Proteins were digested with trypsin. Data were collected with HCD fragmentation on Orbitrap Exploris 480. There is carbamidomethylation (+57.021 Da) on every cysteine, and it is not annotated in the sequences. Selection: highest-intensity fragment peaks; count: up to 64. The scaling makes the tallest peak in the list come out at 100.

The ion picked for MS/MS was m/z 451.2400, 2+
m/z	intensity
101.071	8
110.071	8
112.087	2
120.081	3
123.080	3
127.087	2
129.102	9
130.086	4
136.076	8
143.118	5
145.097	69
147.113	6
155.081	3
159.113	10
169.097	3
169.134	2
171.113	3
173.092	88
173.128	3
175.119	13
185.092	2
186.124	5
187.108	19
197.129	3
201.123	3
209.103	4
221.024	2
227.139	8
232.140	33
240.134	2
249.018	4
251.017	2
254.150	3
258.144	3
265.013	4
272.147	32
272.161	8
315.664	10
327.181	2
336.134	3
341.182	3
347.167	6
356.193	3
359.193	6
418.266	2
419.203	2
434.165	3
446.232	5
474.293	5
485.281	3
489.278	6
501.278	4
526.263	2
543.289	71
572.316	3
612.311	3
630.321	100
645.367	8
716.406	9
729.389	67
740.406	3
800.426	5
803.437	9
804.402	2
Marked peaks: Imm-R-NH3 at 112.087 | int. AV-CO at 143.118 | a2 at 145.097 | b2-H2O at 155.081 | int. VS-CO at 159.113 | int. VS-H2O at 169.097 | int. PV-CO at 169.134 | int. AV at 171.113 | b2 at 173.092 | y1 at 175.119 | int. SP at 185.092 | int. VS at 187.108 | int. PV at 197.129 | y2 at 232.140 | int. AVS-H2O at 240.134 | b3-H2O at 254.150 | int. AVS at 258.144 | y5++ at 272.147 | b3 at 272.161 | y6++ at 315.664 | b4-H2O at 341.182 | y3 at 347.167 | y7-H2O++ at 356.193 | b4 at 359.193 | y4 at 446.232 | y5-NH3 at 526.263 | y5 at 543.289 | y6-H2O at 612.311 | y6 at 630.321 | y7 at 729.389 | y8 at 800.426
Peptide candidates:
1) TAVSPVDGR	near certain
Modifications: none
Formula: C37H64N12O14
Calculated monoisotopic mass: 900.4665 Da
Intensity explained: 79%
Cleavages seen: 8 of 8
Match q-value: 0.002
Termini: one end was not made by the enzyme